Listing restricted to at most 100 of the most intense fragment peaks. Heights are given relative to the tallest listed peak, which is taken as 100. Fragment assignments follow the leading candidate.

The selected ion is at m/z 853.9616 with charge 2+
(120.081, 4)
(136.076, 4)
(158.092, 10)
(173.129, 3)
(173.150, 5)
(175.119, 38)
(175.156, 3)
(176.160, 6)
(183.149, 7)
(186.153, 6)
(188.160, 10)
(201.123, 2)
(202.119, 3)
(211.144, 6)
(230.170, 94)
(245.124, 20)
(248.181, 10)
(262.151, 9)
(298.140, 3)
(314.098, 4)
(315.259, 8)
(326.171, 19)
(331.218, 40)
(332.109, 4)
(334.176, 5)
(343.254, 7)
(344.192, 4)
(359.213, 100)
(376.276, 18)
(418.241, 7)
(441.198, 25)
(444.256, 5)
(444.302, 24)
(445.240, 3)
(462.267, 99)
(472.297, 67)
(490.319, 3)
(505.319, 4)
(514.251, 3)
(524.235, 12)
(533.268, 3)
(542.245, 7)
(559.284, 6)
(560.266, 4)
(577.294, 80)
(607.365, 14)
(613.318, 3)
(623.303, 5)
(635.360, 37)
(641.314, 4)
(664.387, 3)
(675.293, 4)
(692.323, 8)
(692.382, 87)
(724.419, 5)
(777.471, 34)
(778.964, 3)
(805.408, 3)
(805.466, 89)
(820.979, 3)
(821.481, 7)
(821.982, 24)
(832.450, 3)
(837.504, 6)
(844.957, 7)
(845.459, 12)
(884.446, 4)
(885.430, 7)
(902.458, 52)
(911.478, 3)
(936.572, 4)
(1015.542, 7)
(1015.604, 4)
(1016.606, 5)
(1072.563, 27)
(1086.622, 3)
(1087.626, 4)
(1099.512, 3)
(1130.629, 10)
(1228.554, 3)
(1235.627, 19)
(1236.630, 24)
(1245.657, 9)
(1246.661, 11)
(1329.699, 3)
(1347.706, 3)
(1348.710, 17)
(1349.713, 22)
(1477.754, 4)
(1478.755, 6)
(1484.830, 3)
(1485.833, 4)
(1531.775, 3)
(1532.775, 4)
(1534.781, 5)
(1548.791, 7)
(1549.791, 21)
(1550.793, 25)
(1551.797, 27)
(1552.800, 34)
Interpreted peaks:
mz,ion
175.119,y_1
262.151,y_2
462.267,y_4
577.294,y_5
692.323,y_6
805.408,y_7
902.458,y_8
1015.542,y_9
1072.563,y_10
1235.627,y_11
1348.710,y_12
359.213,b_1
472.297,b_2
635.360,b_3
692.382,b_4
805.466,b_5
1015.604,b_7
1130.629,b_8
1245.657,b_9
158.092,y_1-NH3
245.124,y_2-NH3
344.192,y_3-NH3
444.256,y_4-H2O
445.240,y_4-NH3
559.284,y_5-H2O
560.266,y_5-NH3
675.293,y_6-NH3
884.446,y_8-H2O
885.430,y_8-NH3
331.218,a_1
444.302,a_2
607.365,a_3
664.387,a_4
777.471,a_5
844.957,prec-H2O^2
173.129,internal TV-CO
183.149,internal LP-CO
201.123,internal TV
211.144,internal LP
314.098,internal DDT-H2O
326.171,internal PLD
332.109,internal DDT
334.176,internal LYG
441.198,internal PLDD
542.245,internal PLDDT
641.314,internal PLDDTV
136.076,imm(Y)
230.170,tag ion
845.459,prec-H2O^2 isotope
1016.606,b_7 isotope
1236.630,y_11 isotope
1246.661,b_9 isotope
1349.713,y_12 isotope
Candidate: [TMT6plex]-ELYGLPLDDTVSR
Conf.: firm
Lower-ranked matches: n/a
Chemical formula: C73[13C]4H124N17[15N]O25 | Mass error: -0.2 ppm | Intensity explained: 78% | Cleavages seen: 11 of 12 | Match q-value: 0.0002 | Protein's organism: Drosophila melanogaster | Measured neutral mass: 1705.909 Da | Stretches of unproven order: T10-V11

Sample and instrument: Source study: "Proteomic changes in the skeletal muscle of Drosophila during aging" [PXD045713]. Sample: Drosophila melanogaster. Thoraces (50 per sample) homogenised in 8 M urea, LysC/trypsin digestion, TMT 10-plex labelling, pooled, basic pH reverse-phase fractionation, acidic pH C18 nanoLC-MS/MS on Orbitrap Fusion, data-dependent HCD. Conditions of this sample: run type: fraction series; strain: w1118; material: thorax (skeletal muscle), male; mixed conditions: age 1 week and 8 weeks; fraction: 13. Peptides were generated by digestion with trypsin. The measurements used Orbitrap Fusion as the mass spectrometer and HCD for fragmentation.